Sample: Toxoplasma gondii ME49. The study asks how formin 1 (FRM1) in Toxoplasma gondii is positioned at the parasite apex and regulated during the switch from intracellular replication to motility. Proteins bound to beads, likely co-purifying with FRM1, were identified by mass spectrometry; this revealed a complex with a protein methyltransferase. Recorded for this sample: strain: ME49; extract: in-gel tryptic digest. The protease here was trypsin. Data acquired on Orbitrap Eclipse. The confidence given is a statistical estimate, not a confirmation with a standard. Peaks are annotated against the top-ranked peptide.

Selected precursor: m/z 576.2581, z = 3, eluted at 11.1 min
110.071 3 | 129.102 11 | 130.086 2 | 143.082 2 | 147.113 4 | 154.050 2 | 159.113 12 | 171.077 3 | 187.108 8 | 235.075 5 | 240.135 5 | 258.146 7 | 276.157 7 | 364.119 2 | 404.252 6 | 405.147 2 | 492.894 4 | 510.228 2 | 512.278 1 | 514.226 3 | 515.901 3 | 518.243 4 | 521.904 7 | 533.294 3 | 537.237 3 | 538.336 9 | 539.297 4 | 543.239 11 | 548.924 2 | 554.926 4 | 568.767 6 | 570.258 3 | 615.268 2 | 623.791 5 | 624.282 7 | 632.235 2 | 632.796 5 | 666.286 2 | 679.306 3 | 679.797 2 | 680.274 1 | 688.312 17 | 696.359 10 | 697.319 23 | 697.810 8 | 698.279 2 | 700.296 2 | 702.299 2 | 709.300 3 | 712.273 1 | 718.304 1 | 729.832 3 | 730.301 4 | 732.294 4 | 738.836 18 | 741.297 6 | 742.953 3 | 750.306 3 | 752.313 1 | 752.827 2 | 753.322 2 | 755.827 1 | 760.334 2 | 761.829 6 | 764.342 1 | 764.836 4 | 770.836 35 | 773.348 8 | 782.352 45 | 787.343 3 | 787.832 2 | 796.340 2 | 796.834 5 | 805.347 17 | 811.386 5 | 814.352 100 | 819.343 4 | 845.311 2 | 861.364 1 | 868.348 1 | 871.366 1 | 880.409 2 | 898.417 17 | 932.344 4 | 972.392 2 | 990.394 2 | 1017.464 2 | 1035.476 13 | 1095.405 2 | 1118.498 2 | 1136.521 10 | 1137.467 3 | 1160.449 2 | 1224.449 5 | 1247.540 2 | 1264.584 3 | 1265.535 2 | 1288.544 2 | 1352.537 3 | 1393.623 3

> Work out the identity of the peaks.
110.07 = imm H; 129.10 = y1-18; 130.09 = y1-17; 147.11 = y1; 159.11 = a2; 187.11 = b2; 235.08 = internal-SM[Oxidation]; 258.15 = y2-18; 276.16 = y2; 364.12 = internal-SM[Oxidation]E; 404.25 = y3; 405.15 = internal-M[Oxidation]EQ; 514.23 = y12^3+; 518.24 = y8^2+; 533.29 = y4; 543.24 = y13^3+; 554.93 = precursor-64^3+; 568.77 = y9^2+; 570.26 = precursor-18^3+; 623.79 = y10-18^2+; 624.28 = y10-17^2+; 632.80 = y10^2+; 688.31 = y11-18^2+; 696.36 = y5; 697.32 = y11^2+; 738.84 = y12-64^2+; 761.83 = y12-18^2+; 770.84 = y12^2+; 782.35 = y13-64^2+; 805.35 = y13-18^2+; 811.39 = y6; 814.35 = y13^2+; 880.41 = y7-18; 898.42 = y7; 1017.46 = y8-18; 1035.48 = y8; 1136.52 = y9; 1264.58 = y10; 1393.62 = y11

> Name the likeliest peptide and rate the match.
VSM[Oxidation]EQTHSDYEKEK - firm